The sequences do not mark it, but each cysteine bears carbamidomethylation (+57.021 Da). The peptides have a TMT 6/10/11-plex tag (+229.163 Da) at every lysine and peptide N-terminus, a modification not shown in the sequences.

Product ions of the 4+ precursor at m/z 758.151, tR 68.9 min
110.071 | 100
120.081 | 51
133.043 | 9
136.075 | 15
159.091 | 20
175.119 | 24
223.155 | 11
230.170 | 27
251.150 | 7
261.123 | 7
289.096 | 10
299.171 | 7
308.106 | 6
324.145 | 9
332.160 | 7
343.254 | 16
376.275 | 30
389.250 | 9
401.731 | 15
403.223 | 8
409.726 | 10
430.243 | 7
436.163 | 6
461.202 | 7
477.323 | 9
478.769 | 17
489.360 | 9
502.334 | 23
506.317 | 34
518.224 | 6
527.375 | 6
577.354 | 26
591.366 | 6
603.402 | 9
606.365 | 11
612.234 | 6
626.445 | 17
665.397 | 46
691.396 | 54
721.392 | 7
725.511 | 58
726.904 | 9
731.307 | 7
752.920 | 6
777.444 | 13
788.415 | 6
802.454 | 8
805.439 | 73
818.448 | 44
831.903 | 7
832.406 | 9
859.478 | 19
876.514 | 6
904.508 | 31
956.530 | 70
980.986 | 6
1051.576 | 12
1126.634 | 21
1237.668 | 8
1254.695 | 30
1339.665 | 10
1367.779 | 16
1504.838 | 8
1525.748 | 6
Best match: LYANNVFCQWHIQGLPGHYLTIR
Assignment confidence: high
Theoretical neutral mass: 3028.5697 Da
Backbone bonds with an ion: 20 of 22
From protein: Cubilin (Cubn, Q9JLB4)
Protein positions: 2356-2378
Stretches of unproven order: C8-Q9, T21-I22
Ion assignments: 175.119 -> y1 | 389.250 -> y3 | 502.334 -> y4 | 665.397 -> y5 | 802.454 -> y6 | 401.731 -> y6 2+ | 859.478 -> y7 | 430.243 -> y7 2+ | 956.530 -> y8 | 478.769 -> y8 2+ | 1126.634 -> y10 | 1254.695 -> y11 | 1367.779 -> y12 | 1504.838 -> y13 | 752.920 -> y13 2+ | 343.254 -> b1 | 506.317 -> b2 | 577.354 -> b3 | 691.396 -> b4 | 805.439 -> b5 | 904.508 -> b6 | 1051.576 -> b7 | 1339.665 -> b9 | 1525.748 -> b10 | 831.903 -> b11 2+ | 980.986 -> b14 2+ | 1237.668 -> y11-NH3 | 788.415 -> b5-NH3 | 777.444 -> a5 | 876.514 -> a6 | 223.155 -> internal HI-CO | 251.150 -> internal HI | 289.096 -> internal CQ | 299.171 -> internal IQG | 308.106 -> internal FC | 324.145 -> internal WH | 436.163 -> internal FCQ | 612.234 -> internal CQWH | 110.071 -> Imm-H | 120.081 -> Imm-F | 133.043 -> Imm-C(cam) | 136.075 -> Imm-Y | 159.091 -> Imm-W | 230.170 -> whole tag | 832.406 -> b11 2+ isotope

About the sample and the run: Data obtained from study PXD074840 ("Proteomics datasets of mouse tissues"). Material from Mus musculus was analysed. Experimental condition: strain: C57BL/6N; sex: male and female mixed in TMT set. Proteins were digested with trypsin. The instrument was Orbitrap Exploris 240, and the fragmentation method was HCD.